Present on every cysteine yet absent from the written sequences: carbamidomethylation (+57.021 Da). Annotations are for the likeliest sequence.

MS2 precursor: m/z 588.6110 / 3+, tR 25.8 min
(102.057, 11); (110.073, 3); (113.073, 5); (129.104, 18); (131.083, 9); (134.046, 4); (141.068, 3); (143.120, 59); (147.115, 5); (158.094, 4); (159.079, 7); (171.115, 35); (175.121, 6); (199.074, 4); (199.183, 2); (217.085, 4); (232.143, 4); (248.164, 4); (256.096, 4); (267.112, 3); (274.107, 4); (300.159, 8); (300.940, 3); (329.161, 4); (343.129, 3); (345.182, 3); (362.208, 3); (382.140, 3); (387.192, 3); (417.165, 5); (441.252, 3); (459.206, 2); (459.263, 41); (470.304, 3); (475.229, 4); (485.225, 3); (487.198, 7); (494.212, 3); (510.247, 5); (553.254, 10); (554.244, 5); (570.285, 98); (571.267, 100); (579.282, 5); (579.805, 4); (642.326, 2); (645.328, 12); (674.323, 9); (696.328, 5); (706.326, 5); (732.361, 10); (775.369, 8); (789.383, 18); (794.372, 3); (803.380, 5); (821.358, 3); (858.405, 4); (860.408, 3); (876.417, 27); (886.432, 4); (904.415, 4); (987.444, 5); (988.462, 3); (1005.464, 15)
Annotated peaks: 102.057 immonium E, 674.323 y6, 131.083 a2, 775.369 y7, 159.079 b2, 696.328 y12 2+, 803.380 y14 2+, 417.165 y4, 256.096 b3-H2O, 134.046 y1, 274.107 b3, 904.415 y8, 794.372 y14-H2O 2+, 141.068 b2-H2O, 860.408 b8
Best candidate: GTDVKTEEETTRPADD, 90%
Molecular formula: C70H114N20O33; From protein: Elongation factor G (fusA, A0A2R7ZU98); Location: 290-305; Organism: Carnobacterium divergens; Precursor neutral mass: 1762.811 Da

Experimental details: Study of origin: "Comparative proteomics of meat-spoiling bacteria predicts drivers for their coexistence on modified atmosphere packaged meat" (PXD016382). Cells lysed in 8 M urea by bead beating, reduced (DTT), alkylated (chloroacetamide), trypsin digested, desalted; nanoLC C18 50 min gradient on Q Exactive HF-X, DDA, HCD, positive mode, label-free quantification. Sample conditions: material: bacterial cells; medium: meat simulation medium; time: exponential growth phase. Proteins were cut into peptides with trypsin. Mass spectrometer: Q Exactive HF-X. Fragmentation method: HCD.